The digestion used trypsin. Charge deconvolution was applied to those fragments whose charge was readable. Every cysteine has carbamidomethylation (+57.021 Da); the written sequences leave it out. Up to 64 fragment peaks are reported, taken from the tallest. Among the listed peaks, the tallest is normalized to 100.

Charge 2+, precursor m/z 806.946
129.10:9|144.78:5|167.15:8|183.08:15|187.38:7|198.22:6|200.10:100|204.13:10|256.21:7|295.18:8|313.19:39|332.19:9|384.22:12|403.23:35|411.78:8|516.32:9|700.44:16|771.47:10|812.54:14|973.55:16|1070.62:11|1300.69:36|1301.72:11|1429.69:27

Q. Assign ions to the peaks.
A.
mz,ion
200.10,b2
313.19,b3
403.23,y4
700.44,y7
973.55,y10
183.08,b2-NH3
384.22,b4
771.47,y8
204.13,y2
516.32,y5
332.19,y3
129.10,y1-H2O

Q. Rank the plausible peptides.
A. AQIAQQMAAALIAQGK
How sure: almost certain